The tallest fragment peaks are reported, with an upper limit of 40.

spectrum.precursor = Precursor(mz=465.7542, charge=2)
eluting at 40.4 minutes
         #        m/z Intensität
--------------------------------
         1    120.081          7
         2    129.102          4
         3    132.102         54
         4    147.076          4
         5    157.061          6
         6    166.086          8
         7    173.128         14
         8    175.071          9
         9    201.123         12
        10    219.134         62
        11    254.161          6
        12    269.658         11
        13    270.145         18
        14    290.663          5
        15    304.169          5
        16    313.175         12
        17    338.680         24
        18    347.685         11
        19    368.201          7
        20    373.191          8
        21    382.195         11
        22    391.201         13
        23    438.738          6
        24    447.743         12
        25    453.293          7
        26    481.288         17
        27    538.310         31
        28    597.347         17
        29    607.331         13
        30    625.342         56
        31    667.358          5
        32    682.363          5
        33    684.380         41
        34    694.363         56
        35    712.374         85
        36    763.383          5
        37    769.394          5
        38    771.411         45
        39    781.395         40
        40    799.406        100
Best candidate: RPGGLGSSSL - 99%
Modifications: none | Chemical formula: C38H67N13O14 | Calculated mass: 929.4930 Da | Error: +0.9 ppm | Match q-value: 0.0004 | From protein: Keratin, type II cytoskeletal 7 (KRT7, P08729) | Observed mass: 929.494 Da | Residues the ladder does not order: R1-P2
Annotated peaks: 132.102 -> y1; 219.134 -> y2; 254.161 -> b2; 368.201 -> b4; 481.288 -> b5; 538.310 -> b6; 269.658 -> b6++; 625.342 -> b7; 313.175 -> b7++; 712.374 -> b8; 799.406 -> b9; 201.123 -> y2-H2O; 607.331 -> b7-H2O; 304.169 -> b7-H2O++; 694.363 -> b8-H2O; 347.685 -> b8-H2O++; 781.395 -> b9-H2O; 391.201 -> b9-H2O++; 453.293 -> a5; 597.347 -> a7; 684.380 -> a8; 771.411 -> a9; 147.076 -> int SS-CO; 157.061 -> int SS-H2O; 175.071 -> int SS

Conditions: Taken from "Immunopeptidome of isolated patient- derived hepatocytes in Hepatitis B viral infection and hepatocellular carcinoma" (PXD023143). Sample origin: Homo sapiens. The study maps HLA class I peptides presented by primary hepatocytes isolated from liver tissue of patients with HBV infection and/or hepatocellular carcinoma, to find HBV-derived and tumour-associated antigen peptides for immunotherapy. Hepatocytes from tumour-free and tumour tissues were isolated without perfusion, HLA-I complexes were immunoprecipitated, and the eluted peptides were identified by LC-MS/MS. The samples were not digested with a protease. MS instrument: Orbitrap Fusion Lumos | fragmentation: HCD.